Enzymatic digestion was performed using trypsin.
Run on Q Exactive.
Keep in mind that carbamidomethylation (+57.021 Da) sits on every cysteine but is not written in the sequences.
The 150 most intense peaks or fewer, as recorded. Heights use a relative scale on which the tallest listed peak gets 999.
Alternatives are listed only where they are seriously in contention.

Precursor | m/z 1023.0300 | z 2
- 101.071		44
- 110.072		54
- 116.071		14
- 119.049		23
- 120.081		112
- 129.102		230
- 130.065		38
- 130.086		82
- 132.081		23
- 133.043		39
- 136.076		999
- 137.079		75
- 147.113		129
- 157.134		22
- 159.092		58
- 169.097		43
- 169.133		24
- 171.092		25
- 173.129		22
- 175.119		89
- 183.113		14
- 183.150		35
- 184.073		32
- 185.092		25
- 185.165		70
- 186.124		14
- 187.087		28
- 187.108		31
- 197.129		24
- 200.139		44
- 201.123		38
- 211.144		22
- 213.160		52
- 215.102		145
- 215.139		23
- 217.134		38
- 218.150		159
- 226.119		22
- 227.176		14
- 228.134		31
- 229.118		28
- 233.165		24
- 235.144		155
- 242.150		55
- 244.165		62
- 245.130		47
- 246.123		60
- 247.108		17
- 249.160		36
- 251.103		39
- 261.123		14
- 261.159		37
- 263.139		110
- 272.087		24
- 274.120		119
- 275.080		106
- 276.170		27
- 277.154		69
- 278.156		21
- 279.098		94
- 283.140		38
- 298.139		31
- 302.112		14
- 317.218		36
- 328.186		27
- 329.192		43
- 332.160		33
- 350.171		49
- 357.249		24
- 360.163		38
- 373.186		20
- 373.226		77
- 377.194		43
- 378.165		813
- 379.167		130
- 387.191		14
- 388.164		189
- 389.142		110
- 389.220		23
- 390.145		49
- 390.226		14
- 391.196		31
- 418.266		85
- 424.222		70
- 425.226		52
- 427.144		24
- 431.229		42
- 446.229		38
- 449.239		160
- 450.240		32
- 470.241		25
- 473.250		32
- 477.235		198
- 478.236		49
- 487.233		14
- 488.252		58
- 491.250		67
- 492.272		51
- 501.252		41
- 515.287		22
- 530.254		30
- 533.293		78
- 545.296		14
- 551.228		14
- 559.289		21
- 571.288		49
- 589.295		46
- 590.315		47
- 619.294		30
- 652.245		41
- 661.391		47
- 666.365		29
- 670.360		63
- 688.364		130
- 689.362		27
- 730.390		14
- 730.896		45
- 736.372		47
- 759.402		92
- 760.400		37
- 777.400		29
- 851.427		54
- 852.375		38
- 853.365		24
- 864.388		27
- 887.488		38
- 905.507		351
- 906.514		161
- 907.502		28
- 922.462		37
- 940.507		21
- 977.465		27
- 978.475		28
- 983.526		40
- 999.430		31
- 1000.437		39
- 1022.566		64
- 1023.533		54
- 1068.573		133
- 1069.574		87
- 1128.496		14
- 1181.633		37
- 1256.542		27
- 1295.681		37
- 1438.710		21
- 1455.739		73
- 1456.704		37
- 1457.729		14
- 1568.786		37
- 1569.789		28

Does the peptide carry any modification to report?
No, nothing to report.

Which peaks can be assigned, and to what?
* 147.113 = y1
* 218.150 = y2
* 317.218 = y3
* 418.266 = y4
* 533.293 = y5
* 661.391 = y6
* 905.507 = y8
* 1068.573 = y9
* 1181.633 = y10
* 1295.681 = y11
* 1455.739 = y12
* 1568.786 = y13
* 215.102 = b2
* 378.165 = b3
* 477.235 = b4
* 590.315 = b5
* 864.388 = b7
* 977.465 = b8
* 129.102 = y1-H2O
* 130.086 = y1-NH3
* 200.139 = y2-H2O
* 201.123 = y2-NH3
* 515.287 = y5-H2O
* 887.488 = y8-H2O
* 1438.710 = y12-NH3
* 187.108 = a2
* 350.171 = a3
* 449.239 = a4
* 185.165 = int. VI-CO
* 213.160 = int. VI
* 217.134 = int. PF-CO
* 228.134 = int. NL
* 235.144 = int. YV-CO
* 245.130 = int. PF
* 249.160 = int. LY-CO
* 251.103 = int. DY-CO
* 261.123 = int. YP
* 263.139 = int. YV
* 274.120 = int. IC
* 275.080 = int. CN
* 276.170 = int. FK
* 277.154 = int. LY
* 279.098 = int. DY
* 373.226 = int. PFK
* 388.164 = int. ICN
* 391.196 = int. NLY
* 487.233 = int. VICN
* 488.252 = int. NLYP
* 491.250 = int. DYVI
* 501.252 = int. ICNL
* 551.228 = int. CNLY
* 589.295 = int. PFKDT
* 688.364 = int. PFKDTV
* 120.081 = Imm-F
* 133.043 = Imm-C(cam)
* 136.076 = Imm-Y
* 137.079 = Imm-Y isotope
* 278.156 = int. LY isotope
* 379.167 = b3 isotope
* 450.240 = a4 isotope
* 478.236 = b4 isotope
* 689.362 = int. PFKDTV isotope
* 906.514 = y8 isotope
* 978.475 = b8 isotope
* 1069.574 = y9 isotope
* 1569.789 = y13 isotope

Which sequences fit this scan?
VDYVICNLYPFKDTVAK (prob. 99%)

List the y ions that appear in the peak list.
y1, y2, y3, y4, y5, y6, y8, y9, y10, y11, y12 and y13.